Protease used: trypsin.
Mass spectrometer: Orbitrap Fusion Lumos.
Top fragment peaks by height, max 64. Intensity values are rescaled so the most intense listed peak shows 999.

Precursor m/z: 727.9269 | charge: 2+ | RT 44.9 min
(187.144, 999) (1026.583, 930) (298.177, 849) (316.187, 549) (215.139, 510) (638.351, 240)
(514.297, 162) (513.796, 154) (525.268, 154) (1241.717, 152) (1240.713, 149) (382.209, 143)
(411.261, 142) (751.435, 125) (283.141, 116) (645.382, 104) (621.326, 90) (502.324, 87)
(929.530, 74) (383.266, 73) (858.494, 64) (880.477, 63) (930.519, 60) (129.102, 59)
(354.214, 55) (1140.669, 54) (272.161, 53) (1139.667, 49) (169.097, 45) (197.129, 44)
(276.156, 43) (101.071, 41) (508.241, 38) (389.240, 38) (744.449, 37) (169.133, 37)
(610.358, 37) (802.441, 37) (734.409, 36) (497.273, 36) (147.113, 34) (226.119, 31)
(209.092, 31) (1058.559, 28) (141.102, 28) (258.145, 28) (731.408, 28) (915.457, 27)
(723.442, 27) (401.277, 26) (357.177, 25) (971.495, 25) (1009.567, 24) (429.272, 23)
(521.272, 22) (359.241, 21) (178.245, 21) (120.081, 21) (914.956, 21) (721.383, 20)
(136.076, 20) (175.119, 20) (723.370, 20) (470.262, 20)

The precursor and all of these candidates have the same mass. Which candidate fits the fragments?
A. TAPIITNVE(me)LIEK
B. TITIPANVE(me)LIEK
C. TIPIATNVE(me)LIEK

Option B.

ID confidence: high
Ion assignments:
* 129.102 = y1-H2O
* 141.102 = int. PA-CO
* 147.113 = y1
* 169.097 = int. PA
* 187.144 = a2
* 197.129 = b2-H2O
* 215.139 = b2
* 258.145 = y2-H2O
* 276.156 = y2
* 283.141 = int. PAN
* 298.177 = b3-H2O
* 316.187 = b3
* 357.177 = int. NVE(me)
* 382.209 = int. PANV
* 389.240 = y3
* 401.277 = a4
* 411.261 = b4-H2O
* 429.272 = b4
* 470.262 = int. NVE(me)L
* 502.324 = y4
* 513.796 = y9++
* 514.297 = y9++ 13C
* 525.268 = int. PANVE(me)
* 638.351 = int. PANVE(me)L
* 645.382 = y5
* 744.449 = y6
* 858.494 = y7
* 929.530 = y8
* 1026.583 = y9
* 1139.667 = y10
* 1140.669 = y10 13C
* 1240.713 = y11
* 1241.717 = y11 13C